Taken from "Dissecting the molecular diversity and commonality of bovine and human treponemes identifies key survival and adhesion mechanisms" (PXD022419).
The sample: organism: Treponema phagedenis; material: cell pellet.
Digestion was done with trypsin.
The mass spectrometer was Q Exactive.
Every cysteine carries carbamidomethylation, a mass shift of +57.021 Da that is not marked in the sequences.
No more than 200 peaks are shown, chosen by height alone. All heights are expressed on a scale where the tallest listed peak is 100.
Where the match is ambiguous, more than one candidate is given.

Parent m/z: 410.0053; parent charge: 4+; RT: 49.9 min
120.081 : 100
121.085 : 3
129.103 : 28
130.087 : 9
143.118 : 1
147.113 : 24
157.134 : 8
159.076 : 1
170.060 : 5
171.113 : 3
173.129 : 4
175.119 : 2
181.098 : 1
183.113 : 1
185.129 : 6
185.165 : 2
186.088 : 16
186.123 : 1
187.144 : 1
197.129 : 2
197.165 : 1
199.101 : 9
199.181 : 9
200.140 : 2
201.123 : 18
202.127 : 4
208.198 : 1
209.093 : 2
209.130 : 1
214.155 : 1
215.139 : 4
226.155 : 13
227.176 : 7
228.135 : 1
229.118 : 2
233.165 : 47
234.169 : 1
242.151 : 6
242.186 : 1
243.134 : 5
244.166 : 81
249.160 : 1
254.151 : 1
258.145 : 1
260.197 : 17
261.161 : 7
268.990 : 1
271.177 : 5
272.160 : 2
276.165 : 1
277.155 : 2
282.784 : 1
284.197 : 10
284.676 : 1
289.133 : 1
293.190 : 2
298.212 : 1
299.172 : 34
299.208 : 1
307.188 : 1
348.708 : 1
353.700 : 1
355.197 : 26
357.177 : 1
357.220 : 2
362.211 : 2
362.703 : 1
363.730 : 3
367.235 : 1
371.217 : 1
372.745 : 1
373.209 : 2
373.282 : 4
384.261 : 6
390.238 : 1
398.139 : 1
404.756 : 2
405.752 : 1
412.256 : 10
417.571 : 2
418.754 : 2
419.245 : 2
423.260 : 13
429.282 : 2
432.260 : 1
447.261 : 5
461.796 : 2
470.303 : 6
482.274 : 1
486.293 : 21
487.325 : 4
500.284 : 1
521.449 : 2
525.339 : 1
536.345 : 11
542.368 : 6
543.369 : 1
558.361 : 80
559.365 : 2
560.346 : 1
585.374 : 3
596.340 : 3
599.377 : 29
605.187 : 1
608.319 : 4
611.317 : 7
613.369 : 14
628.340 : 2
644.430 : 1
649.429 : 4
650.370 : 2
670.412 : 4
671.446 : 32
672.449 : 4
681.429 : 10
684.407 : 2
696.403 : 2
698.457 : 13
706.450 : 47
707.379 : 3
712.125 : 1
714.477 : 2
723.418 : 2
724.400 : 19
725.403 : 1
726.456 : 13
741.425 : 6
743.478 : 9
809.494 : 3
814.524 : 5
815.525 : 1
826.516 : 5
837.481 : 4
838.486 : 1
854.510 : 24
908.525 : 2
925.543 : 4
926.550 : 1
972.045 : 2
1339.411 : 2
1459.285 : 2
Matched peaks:
* 244.17 = y2
* 599.38 = y5
* 129.10 = b2^2+
* 355.20 = y3-H2O
* 147.11 = y1
* 854.51 = b7
* 486.29 = y4
* 613.37 = b5
* 698.46 = a6
* 226.16 = y2-H2O
* 726.46 = b6
* 130.09 = y1-NH3
* 826.52 = a7
* 837.48 = b7-NH3
* 670.41 = y6
* 363.73 = b6^2+
* 585.37 = a5
* 596.34 = b5-NH3
* 418.75 = b7-H2O^2+
* 373.21 = y3
* 419.25 = b7-NH3^2+
* 298.21 = int(LAI)
* 500.28 = b4
* 357.18 = int(NEI)
* 482.27 = b4-H2O
* 307.19 = b5^2+
* 186.12 = b3^2+
* 405.75 = precursor-NH3^4+
* 838.49 = b7-NH3 M+1
Best hit: KKNEILQLAILEPK - 99%
PTMs: none
Formula: C75H133N19O21
Explained intensity: 31%
Protein: Component of SufBCD complex, ATP-binding component of ABC superfamily (sufC, A0A0B7GTI4)
Neutral mass: 1635.992 Da
Order not shown by the fragments: none
Another precursor seems to contribute: IGIIYLK/2 at m/z 410.27, with b2 171.11, y2 260.20, b3 284.20, y3 423.26, y4 536.35, b5 560.35, y5 649.43, y6 706.45